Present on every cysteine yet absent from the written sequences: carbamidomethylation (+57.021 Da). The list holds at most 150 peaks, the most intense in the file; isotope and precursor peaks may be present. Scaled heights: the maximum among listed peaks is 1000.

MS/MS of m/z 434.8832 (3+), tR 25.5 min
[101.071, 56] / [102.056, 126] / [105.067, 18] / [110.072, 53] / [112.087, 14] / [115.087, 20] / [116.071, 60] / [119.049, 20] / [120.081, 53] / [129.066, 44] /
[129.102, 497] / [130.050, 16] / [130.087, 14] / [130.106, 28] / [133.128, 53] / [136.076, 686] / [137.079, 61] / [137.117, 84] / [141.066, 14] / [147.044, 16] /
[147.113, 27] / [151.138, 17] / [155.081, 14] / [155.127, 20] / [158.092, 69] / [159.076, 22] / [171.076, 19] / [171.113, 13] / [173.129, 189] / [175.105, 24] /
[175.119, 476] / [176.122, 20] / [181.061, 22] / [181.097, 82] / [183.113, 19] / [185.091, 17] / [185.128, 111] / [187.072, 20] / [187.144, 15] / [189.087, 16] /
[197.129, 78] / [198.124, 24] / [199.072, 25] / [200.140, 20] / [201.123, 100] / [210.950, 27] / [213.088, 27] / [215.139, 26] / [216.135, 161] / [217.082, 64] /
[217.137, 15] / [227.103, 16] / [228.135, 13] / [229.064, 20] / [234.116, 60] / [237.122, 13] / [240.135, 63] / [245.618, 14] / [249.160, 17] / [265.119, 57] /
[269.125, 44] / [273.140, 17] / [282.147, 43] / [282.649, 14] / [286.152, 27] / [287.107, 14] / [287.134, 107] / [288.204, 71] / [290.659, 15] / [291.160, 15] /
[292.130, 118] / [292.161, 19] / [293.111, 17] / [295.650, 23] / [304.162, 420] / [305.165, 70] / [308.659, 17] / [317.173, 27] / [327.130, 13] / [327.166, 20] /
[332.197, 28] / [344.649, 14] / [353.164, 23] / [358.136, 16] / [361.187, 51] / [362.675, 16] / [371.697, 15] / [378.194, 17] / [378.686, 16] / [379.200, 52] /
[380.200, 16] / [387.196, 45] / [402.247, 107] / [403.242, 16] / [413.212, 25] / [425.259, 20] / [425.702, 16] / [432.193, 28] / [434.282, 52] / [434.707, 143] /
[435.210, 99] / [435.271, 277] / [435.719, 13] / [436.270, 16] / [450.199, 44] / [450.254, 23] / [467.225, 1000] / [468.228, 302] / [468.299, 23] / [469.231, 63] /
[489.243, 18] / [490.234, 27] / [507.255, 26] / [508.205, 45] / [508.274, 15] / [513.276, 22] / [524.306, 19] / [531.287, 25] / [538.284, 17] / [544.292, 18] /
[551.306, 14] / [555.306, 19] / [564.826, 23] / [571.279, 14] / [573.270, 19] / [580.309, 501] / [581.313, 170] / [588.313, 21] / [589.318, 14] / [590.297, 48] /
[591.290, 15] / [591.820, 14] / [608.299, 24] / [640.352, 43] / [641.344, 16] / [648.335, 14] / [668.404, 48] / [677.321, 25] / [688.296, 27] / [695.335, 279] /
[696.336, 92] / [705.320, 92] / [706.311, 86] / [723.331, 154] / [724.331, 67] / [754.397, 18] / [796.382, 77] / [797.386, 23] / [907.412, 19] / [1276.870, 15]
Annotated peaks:
m/z 175.119: y1
m/z 304.162: y2
m/z 467.225: y3
m/z 234.116: y3++
m/z 580.309: y4
m/z 290.659: y4++
m/z 695.335: y5
m/z 796.382: y6
m/z 216.135: b2
m/z 379.200: b3
m/z 507.255: b4
m/z 608.299: b5
m/z 723.331: b6
m/z 158.092: y1-NH3
m/z 286.152: y2-H2O
m/z 287.134: y2-NH3
m/z 450.199: y3-NH3
m/z 282.147: y4-NH3++
m/z 677.321: y5-H2O
m/z 907.412: y7-NH3
m/z 198.124: b2-H2O
m/z 361.187: b3-H2O
m/z 181.097: b3-H2O++
m/z 489.243: b4-H2O
m/z 490.234: b4-NH3
m/z 245.618: b4-NH3++
m/z 590.297: b5-H2O
m/z 295.650: b5-H2O++
m/z 705.320: b6-H2O
m/z 706.311: b6-NH3
m/z 353.164: b6-H2O++
m/z 189.087: internal TD-CO
m/z 199.072: internal TD-H2O
m/z 217.082: internal TD
m/z 265.119: internal YE-CO
m/z 292.130: internal YQ
m/z 293.111: internal YE
m/z 508.205: internal YQTD
m/z 101.071: imm Q
m/z 102.056: imm E
m/z 112.087: imm R-NH3
m/z 136.076: imm Y
m/z 137.079: imm Y iso1
m/z 176.122: y1 iso1
m/z 217.137: b2 iso1
m/z 282.649: y4-NH3++ iso1
m/z 305.165: y2 iso1
m/z 380.200: b3 iso1
m/z 468.228: y3 iso1
m/z 469.231: y3 iso2
m/z 581.313: y4 iso1
m/z 696.336: y5 iso1
m/z 724.331: b6 iso1
m/z 797.386: y6 iso1
Assignment: SKYQTDLYER 0.98
Modified residues: none; Chemical formula: C57H87N15O20; Cleavages seen: 8 of 9; From protein: Peptidyl-prolyl cis-trans isomerase-like 4 (PPIL4, Q8WUA2); Organism: Homo sapiens; Observed mass: 1301.628 Da; Order taken from the database: S1-K2

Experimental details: The biological source of the sample is Homo sapiens. Conditions of this sample: extract: whole proteome; method: triplex SILAC (light/medium/heavy), basic reversed-phase fractionation, Q Exactive; silac mix: light DMSO, medium lenalidomide 1 uM, heavy lenalidomide 10 uM; fraction: 11. Protease: trypsin. Fragmentation used: HCD.